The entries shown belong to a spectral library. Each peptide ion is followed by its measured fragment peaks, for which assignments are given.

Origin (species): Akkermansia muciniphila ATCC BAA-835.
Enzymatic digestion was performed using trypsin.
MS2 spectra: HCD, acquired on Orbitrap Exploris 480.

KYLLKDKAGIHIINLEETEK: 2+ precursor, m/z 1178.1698
129.102 131 y_1-H2O
130.913 195
130.968 334
131.024 121
377.203 181 y_3
506.246 228 y_4
518.334 269 b_4
635.288 205 y_5
646.429 275 b_5
743.445 158 b_6-H2O
748.369 140 y_6
761.456 331 b_6
862.415 340 y_7
889.551 248 b_7
960.587 273 b_8
975.500 302 y_8
976.050 121 y_17(2+)
976.532 228
990.070 191 b_17(2+)
1032.590 189 y_18(2+)
1040.602 146 b_18(2+)
1041.093 208
1088.585 157 y_9
1096.607 150 b_19-NH3(2+)
1105.125 393 b_19(2+)
1105.614 609 y_19-NH3(2+)
1106.101 242
1114.128 314 y_19(2+)
1115.105 159
1130.694 357 b_10
1169.158 558 parent-H2O(2+)
1169.660 999 parent-NH3(2+)
1225.643 376 y_10
1267.750 134 b_11
1380.837 188 b_12
1395.750 261 y_12
1466.785 223 y_13
1493.924 142 b_13
1594.880 176 y_14
1709.910 160 y_15
Probability: 99%

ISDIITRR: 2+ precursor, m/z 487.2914
104.053 691
110.071 269
129.102 541
130.086 362
147.113 545
172.071 145
175.119 440 y_1
188.074 147
199.181 147
200.139 127
210.124 110
227.175 129
228.134 244
233.095 234
260.197 557
261.155 277
285.155 139
286.151 114
316.150 148 b_3
329.721 658 y_5(2+)
341.218 177
430.751 289 y_7(2+)
443.284 185
469.308 999
470.297 993
478.288 336 parent-H2O(2+)
528.325 134 y_4-NH3
545.353 118 y_4
577.257 256
583.292 132
604.351 123
647.819 114
676.822 128
690.340 577
712.337 190
756.437 158 y_6-NH3
799.465 130 b_7
817.476 146
843.468 309 y_7-NH3
860.494 140 y_7
Probability: 99%

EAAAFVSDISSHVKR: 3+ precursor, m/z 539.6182
102.055 108 a_1
120.081 349 imm F
129.102 143
147.059 99
155.081 100
157.097 101
173.092 234 a_2
175.119 134 y_1
183.076 116 b_2-H2O
191.118 126 int. AF-CO
201.087 192 b_2
219.114 108 int. AF
219.149 290 int. FV-CO
226.118 157
247.145 92 int. FV
254.113 222 b_3-H2O
272.125 98 b_3
297.155 211
325.150 371 b_4-H2O
357.207 110 y_6(2+)
413.748 180 y_7(2+)
471.261 187 y_8(2+)
506.272 90
514.778 999 y_9(2+)
564.312 953 y_10(2+)
578.315 89
626.375 147 y_5
634.335 148
637.846 616 y_11(2+)
673.365 258 y_12(2+)
708.885 165 y_13(2+)
713.405 525 y_6
747.416 112
792.416 127
826.489 190 y_7
921.461 230
941.511 185 y_8
978.481 347
1028.548 597 y_9
1127.624 115 y_10
Probability: 99%